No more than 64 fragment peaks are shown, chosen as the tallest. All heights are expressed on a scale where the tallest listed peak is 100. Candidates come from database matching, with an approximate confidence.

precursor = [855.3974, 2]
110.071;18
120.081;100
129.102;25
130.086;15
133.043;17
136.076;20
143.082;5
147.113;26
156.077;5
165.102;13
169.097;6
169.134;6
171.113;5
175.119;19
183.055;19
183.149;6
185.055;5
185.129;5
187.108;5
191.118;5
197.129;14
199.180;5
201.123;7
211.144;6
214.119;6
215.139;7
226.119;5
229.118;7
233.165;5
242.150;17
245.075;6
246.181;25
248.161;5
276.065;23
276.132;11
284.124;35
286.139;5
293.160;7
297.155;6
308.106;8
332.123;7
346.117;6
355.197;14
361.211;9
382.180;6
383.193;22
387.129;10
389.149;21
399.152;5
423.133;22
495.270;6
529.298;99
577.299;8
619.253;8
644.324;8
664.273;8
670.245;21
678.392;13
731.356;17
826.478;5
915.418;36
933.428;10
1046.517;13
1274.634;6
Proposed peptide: GAFC(+57.02)DLLW(+15.99)SDPADVK - 90%
Mods: carbamidomethylation on C4 and oxidation on W8
Share of listed intensity explained: 64%
Bonds covered: 10 of 14
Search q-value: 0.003
Neutral mass: 1708.780 Da
Order taken from the database: G1-F3, D5-L6, P11-A12
Identified fragments: 120.081 (imm F) | 129.102 (y1-H2O+) | 130.086 (y1-NH3+) | 133.043 (imm C(cam)) | 147.113 (y1+) | 169.097 (internal PA) | 201.123 (internal DL-CO) | 229.118 (internal DL) | 246.181 (y2+) | 276.065 (internal C(+57.02)D) | 276.132 (b3+) | 284.124 (internal DPA) | 286.139 (internal ADV) | 308.106 (internal FC(+57.02)) | 361.211 (y3+) | 383.193 (internal PADV) | 389.149 (internal C(+57.02)DL) | 399.152 (internal DPAD) | 423.133 (internal FC(+57.02)D) | 529.298 (y5+) | 644.324 (y6+) | 664.273 (b6+) | 731.356 (y7+) | 915.418 (y8-H2O+) | 933.428 (y8+) | 1046.517 (y9+) | 1274.634 (y11+)

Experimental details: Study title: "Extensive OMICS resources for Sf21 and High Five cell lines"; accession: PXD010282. The study's record names Spodoptera frugiperda and Trichoplusia ni. Sample details: strain: Sf21; material: cells; extract: tryptic peptides, high pH reversed-phase prefractionated; method: MaxQuant Andromeda peak list, HCD FTMS. Digestion: trypsin. Fragment peaks have been charge-reduced to 1+ wherever their charge could be determined.